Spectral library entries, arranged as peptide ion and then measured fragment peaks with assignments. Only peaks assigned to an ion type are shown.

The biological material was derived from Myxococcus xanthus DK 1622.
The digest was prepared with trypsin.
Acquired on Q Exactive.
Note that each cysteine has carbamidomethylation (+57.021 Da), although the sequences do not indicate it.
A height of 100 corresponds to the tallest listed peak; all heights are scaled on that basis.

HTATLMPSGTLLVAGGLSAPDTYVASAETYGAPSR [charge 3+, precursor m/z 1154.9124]
314.135 7 int(PDT)
359.203 22 y3
430.244 5 y4
487.262 19 y5
490.234 5 b10-H2O^2
524.287 12 b5
546.779 25 b11-H2O^2
555.787 8 b11^2
569.329 5 int(PSGTLL)
576.267 5 int(PDTYV)
612.326 23 b12^2
637.312 8 b6-H2O
650.316 5 y6
655.320 36 b6
661.860 7 b13^2
725.886 8 b15^2
751.372 8 y7
880.417 14 y8
951.450 5 y9
1038.475 22 y10
1109.522 33 y11
1208.577 29 y12
1223.639 20 b12
1224.639 23 y25-H2O^2
1322.696 24 b13
1393.743 7 b14
1472.697 14 y14
1684.790 100 y16
1755.786 12 y17
1778.939 6 b19
1842.836 22 y18
ID confidence: very strong, 99%

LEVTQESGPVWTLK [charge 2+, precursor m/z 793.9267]
129.102 56 y1-H2O
130.087 34 y1-NH3
147.113 56 y1
159.092 20 Imm-W
215.139 42 a2
243.134 100 b2
260.197 36 y2
342.203 15 b3
359.155 6 int(TQE)
361.244 21 y3
547.324 28 y4
743.441 13 y6
800.467 23 y7
887.506 35 y8
1016.545 37 y9
1127.568 16 y10-NH3
1144.592 14 y10
1245.651 27 y11
1344.712 12 y12
ID confidence: very strong, 99%